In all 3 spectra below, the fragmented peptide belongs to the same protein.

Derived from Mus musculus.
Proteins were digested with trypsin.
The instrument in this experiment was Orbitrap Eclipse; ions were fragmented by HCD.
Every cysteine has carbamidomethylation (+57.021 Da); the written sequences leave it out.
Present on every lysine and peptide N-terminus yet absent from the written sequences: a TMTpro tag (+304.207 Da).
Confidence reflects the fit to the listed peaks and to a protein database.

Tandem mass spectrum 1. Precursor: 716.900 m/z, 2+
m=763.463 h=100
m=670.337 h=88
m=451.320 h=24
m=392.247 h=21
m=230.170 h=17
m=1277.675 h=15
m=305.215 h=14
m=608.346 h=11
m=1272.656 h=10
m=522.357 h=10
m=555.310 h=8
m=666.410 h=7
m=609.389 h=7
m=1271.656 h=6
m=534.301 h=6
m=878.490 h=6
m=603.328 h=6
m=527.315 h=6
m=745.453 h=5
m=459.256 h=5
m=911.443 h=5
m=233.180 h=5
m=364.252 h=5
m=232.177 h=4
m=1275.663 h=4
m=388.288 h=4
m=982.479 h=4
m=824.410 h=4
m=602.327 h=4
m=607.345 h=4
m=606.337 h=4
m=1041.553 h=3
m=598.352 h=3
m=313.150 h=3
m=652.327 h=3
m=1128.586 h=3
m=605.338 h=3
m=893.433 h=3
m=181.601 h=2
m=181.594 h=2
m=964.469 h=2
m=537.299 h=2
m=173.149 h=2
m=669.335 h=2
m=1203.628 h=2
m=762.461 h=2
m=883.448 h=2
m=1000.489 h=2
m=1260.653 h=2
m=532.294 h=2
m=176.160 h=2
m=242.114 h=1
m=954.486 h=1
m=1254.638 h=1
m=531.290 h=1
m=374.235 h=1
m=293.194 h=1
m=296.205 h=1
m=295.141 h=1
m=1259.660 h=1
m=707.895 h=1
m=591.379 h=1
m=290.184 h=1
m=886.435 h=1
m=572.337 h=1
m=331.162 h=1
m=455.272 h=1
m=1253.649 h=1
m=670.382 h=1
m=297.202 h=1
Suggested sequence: SYDPGSAK
Estimated confidence: 0.99
Labelled peaks:
242.114: PGS internal
305.215: whole tag
313.150: PGSA internal
364.252: a1
392.247: b1
451.320: y1
522.357: y2
527.315: a2
537.299: b2-H2O
555.310: b2
591.379: y3-H2O
609.389: y3
652.327: b3-H2O
666.410: y4
670.337: b3
707.895: p-H2O²⁺
745.453: y5-H2O
763.463: y5
824.410: b5
878.490: y6
883.448: a6
893.433: b6-H2O
911.443: b6
954.486: a7
964.469: b7-H2O
982.479: b7
1041.553: y7

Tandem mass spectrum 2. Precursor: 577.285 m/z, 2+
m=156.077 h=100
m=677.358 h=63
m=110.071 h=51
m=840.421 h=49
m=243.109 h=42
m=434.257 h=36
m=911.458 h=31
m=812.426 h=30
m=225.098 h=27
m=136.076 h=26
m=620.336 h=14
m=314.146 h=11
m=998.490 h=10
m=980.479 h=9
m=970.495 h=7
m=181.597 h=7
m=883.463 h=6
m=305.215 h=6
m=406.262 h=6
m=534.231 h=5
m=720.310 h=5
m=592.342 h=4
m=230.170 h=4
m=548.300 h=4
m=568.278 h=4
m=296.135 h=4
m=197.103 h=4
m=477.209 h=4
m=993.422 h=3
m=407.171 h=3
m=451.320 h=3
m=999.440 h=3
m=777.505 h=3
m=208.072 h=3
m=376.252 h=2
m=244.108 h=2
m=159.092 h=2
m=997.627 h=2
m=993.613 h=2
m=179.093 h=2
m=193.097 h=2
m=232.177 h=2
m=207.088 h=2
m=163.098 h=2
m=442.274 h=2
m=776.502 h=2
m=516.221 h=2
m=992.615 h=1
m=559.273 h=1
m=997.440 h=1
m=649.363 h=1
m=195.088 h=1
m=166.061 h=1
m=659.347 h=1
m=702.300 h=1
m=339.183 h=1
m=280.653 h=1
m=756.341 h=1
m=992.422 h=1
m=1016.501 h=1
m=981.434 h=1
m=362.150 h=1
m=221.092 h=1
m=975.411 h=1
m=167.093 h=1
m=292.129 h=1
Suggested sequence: EWGYASH
Estimated confidence: 0.99
Labelled peaks:
110.071: imm H
136.076: imm Y
156.077: y1
159.092: imm W
193.097: GY-CO internal
221.092: GY internal
225.098: y2-H2O
243.109: y2
244.108: WG internal
292.129: GYA internal
296.135: y3-H2O
305.215: whole tag
314.146: y3
406.262: a1
407.171: WGY internal
434.257: b1
477.209: y4
516.221: y5-H2O
534.231: y5
568.278: p-H2O²⁺
592.342: a2
620.336: b2
649.363: a3
659.347: b3-H2O
677.358: b3
702.300: y6-H2O
720.310: y6
812.426: a4
840.421: b4
883.463: a5
911.458: b5
970.495: a6
980.479: b6-H2O
998.490: b6

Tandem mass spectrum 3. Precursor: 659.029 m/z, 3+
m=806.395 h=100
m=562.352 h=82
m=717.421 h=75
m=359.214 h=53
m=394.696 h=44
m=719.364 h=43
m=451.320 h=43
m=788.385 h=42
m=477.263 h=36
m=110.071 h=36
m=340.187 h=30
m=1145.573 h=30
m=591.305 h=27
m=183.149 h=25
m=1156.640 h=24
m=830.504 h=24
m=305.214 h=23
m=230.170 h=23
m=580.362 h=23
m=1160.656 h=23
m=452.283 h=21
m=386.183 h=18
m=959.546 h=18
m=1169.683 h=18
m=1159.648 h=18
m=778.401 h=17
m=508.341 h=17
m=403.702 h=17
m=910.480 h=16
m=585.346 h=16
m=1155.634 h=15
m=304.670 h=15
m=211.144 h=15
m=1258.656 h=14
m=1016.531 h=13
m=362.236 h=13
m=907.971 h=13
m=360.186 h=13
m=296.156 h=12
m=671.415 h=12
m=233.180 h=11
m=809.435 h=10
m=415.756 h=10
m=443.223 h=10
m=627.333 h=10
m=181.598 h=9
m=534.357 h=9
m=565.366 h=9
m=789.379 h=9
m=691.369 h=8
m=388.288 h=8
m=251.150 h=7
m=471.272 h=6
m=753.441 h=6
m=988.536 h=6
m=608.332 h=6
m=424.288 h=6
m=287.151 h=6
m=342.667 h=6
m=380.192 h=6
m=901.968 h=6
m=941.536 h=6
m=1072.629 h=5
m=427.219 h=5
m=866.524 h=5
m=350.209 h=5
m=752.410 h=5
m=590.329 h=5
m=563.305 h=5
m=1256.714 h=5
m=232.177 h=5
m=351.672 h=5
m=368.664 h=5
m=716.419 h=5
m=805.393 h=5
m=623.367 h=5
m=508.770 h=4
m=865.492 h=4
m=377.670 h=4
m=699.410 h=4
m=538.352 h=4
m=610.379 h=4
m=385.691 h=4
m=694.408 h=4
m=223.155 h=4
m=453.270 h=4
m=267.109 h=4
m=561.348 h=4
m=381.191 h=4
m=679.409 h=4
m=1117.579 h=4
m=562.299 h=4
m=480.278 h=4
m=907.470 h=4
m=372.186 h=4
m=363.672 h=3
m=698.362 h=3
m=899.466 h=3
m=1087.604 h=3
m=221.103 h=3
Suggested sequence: GDNQSPIELHT[Formyl]K
Estimated confidence: 0.90
Labelled peaks:
110.071: imm H
183.149: PI-CO internal
211.144: PI internal
223.155: LH-CO internal
251.150: LH internal
267.109: HT[Formyl] internal
305.214: whole tag
340.187: PIE internal
350.209: y3-H2O²⁺
359.214: y3²⁺
362.236: b1
380.192: ELH internal
415.756: y4²⁺
427.219: SPIE internal
451.320: y1
453.270: PIEL internal
471.272: y5-H2O²⁺
477.263: b2
480.278: y5²⁺
562.352: y2-H2O
563.305: a3
580.362: y2
585.346: y7²⁺
590.329: PIELH internal
591.305: b3
691.369: a4
698.362: b10²⁺
699.410: y3-H2O
717.421: y3
719.364: b4
778.401: a5
788.385: b5-H2O
789.379: b5-H2O 13C
806.395: b5
830.504: y4
941.536: y5-H2O
959.546: y5
988.536: a7
1016.531: b7
1072.629: y6
1117.579: a8
1145.573: b8
1169.683: y7
1256.714: y8
1258.656: b9

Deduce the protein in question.
Carbonic anhydrase 3 (Ca3, P16015).

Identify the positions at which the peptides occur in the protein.
EWGYASH (4-10), GDNQSPIELHTK (25-36), SYDPGSAK (50-57).

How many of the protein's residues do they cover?
Coverage = 27/260 residues = 10%.